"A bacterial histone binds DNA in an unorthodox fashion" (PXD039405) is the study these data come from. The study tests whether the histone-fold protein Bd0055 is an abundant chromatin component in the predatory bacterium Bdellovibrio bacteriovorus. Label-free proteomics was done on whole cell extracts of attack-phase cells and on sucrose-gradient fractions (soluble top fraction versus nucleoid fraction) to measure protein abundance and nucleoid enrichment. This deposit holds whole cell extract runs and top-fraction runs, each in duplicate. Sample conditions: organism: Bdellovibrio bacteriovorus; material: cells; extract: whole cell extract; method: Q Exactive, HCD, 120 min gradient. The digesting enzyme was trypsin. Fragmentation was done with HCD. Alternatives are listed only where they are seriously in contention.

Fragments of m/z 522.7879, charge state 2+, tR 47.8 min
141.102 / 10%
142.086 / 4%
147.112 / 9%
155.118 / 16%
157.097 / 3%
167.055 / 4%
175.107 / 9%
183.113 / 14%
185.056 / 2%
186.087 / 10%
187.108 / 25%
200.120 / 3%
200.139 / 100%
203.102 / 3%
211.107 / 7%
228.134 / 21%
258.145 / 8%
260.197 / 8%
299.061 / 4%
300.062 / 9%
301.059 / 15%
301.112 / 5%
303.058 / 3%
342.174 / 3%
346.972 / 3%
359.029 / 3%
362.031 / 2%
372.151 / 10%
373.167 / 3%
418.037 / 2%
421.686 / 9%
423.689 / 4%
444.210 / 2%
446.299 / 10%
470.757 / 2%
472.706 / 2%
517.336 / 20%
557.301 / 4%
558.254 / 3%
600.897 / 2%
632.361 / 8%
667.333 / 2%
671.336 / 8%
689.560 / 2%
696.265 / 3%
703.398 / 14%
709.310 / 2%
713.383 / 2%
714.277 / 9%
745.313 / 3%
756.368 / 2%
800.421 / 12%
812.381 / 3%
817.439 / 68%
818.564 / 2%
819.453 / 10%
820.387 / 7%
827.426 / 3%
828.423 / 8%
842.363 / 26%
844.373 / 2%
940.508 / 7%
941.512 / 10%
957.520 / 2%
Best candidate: NINADAK(cm)LK
Reliability: 75%
Alternatives: something else 25%
Precursor neutral mass: 1043.561 Da
Fragment annotation:
| m/z | ion |
|---|---|
| 147.11 | y1+ |
| 186.09 | int(NA) |
| 200.14 | a2+ |
| 211.11 | b2-NH3+ |
| 228.13 | b2+ |
| 258.15 | int(AK(cm)) |
| 260.20 | y2+ |
| 301.11 | int(NAD) |
| 342.17 | b3+ |
| 372.15 | int(NADA) |
| 444.21 | int(ADAK(cm)) |
| 446.30 | y3+ |
| 517.34 | y4+ |
| 632.36 | y5+ |
| 703.40 | y6+ |
| 800.42 | y7-NH3+ |
| 817.44 | y7+ |